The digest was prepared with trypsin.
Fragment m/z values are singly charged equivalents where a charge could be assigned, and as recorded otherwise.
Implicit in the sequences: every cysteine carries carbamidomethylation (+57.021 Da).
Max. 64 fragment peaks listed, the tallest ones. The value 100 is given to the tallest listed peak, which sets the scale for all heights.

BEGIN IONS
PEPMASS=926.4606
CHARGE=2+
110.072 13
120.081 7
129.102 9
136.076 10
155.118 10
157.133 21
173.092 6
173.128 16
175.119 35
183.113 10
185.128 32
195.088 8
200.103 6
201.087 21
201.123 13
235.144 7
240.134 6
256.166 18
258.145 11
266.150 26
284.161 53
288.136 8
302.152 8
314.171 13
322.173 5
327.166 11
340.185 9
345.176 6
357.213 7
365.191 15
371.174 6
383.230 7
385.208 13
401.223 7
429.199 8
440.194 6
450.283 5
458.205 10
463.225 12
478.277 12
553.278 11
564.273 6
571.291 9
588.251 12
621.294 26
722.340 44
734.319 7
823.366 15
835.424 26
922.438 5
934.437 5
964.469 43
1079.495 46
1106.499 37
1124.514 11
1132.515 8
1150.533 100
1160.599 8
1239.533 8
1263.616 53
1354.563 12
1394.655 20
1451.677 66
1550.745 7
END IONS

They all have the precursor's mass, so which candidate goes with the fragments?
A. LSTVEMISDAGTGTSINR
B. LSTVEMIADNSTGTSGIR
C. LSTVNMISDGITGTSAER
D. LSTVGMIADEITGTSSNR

LSTVGMIADEITGTSSNR, option D. b and y ions matched in the spectrum: 4 for A, 4 for B, 4 for C and 14 for D.

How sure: very high, 99%
Interpreted peaks: 157.133 (internal IA-CO), 173.128 (a2), 175.119 (y1), 183.113 (b2-H2O), 185.128 (internal IA), 201.123 (b2), 240.134 (internal TVG-H2O), 258.145 (internal TVG), 284.161 (b3-H2O), 288.136 (internal VGM), 302.152 (internal GMI), 345.176 (internal STVG), 383.230 (b4-H2O), 401.223 (internal VGMI), 429.199 (internal IADE), 463.225 (y4), 564.273 (y5), 571.291 (b6-H2O), 621.294 (y6), 722.340 (y7), 835.424 (y8), 964.469 (y9), 1079.495 (y10), 1132.515 (y11-H2O), 1150.533 (y11), 1263.616 (y12), 1394.655 (y13), 1451.677 (y14), 1550.745 (y15)